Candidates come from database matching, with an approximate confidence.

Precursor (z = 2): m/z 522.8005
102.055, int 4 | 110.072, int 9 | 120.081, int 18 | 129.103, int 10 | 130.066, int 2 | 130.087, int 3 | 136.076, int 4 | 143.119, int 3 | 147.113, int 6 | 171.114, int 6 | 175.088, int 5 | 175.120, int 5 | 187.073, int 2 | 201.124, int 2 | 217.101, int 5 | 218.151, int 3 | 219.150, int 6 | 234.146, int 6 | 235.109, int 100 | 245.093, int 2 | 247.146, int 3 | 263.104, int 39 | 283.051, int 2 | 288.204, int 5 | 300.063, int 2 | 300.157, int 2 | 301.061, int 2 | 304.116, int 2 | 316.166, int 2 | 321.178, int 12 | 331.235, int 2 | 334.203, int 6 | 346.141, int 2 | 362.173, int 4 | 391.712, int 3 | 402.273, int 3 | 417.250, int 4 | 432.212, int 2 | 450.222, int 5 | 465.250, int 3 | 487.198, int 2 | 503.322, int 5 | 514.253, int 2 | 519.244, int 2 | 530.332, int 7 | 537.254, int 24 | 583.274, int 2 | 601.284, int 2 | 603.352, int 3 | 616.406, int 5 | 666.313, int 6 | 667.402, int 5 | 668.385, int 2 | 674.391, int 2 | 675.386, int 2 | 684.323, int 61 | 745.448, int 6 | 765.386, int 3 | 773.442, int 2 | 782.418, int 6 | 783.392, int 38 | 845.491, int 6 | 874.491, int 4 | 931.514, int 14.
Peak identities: 147.113 = y1 +K, 218.151 = y2 +A, 331.235 = y3 +I, 402.273 = y4 +A, 503.322 = y5 +T, 616.406 = y6 +L, 745.448 = y7 +E, 874.491 = y8 +E, 931.514 = y9 +G, 171.114 = b2 +LG, 300.157 = b3 +E, 129.103 = y1-H2O, 130.087 = y1-NH3, 201.124 = y2-NH3, 143.119 = a2, 102.055 = immonium E
Peptide matches:
#1 LGEELTAIAK: highly likely, 90%
Modified residues: none
Chemical formula: C46H81N11O16
Error: +0.2 ppm
Source protein: Small ribosomal subunit protein uS7m (RSM7, P47150)
Residues: 212-221
Order taken from the database: none
Likely also present: DFVFSESSK (2+), giving 234.146 = y2, 263.104 = b2, 321.178 = y3, 362.173 = b3, 450.222 = y4, 537.254 = y5, 684.323 = y6, 783.392 = y7

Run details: Sample species: Saccharomyces cerevisiae. Conditions of this sample: material: mitochondria; method: Orbitrap Exploris 480, DDA positive mode. Peptides were produced with trypsin as the protease.